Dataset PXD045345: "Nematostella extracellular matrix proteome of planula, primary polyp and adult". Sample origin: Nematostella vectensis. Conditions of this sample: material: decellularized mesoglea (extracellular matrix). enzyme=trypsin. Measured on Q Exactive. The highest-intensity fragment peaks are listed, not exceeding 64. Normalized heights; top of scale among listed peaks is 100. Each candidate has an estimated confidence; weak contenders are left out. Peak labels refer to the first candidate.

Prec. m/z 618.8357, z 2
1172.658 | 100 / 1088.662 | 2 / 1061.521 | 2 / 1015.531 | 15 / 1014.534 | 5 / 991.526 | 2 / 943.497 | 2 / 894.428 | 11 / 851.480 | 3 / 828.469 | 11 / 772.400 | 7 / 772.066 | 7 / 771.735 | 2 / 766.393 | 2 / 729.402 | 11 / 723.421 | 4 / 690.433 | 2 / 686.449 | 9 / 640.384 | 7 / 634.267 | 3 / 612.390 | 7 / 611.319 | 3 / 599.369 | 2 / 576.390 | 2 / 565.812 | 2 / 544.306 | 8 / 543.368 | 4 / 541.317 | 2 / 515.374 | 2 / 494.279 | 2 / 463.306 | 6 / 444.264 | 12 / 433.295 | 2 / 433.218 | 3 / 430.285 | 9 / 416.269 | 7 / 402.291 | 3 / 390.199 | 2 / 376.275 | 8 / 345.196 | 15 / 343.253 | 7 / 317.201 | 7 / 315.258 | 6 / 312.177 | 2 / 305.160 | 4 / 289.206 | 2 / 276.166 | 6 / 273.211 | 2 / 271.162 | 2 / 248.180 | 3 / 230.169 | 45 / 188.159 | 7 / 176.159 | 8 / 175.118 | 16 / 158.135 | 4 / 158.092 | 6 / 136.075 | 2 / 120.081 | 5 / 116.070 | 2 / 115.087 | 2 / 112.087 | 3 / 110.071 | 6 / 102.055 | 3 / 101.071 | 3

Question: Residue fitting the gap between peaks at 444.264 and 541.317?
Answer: The gap equals 97.053 and corresponds to proline (P), which has a residue mass of 97.053.

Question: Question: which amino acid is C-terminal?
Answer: R, that is, arginine.

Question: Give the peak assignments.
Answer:
175.12: y1 +R
345.20: b1 +[+229.1629]-D
444.26: b2 +V
541.32: b3 +P
640.38: b4 +V
158.09: y1-NH3
305.16: y2-NH3
433.22: y3-NH3
729.40: y6-CH4SO
828.47: y7-CH4SO
723.42: b5-CH4SO
851.48: b6-CH4SO
317.20: a1
416.27: a2
612.39: a4
101.07: immonium Q
112.09: immonium R-NH3
120.08: immonium F
230.17: whole tag

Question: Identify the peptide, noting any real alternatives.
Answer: [+229.1629]-DVPVM[+15.9949]QFR [secure]

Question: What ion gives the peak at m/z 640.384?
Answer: Ion b4 is the peak at m/z 640.384: the first 4 residues (DVPV), charge 1+.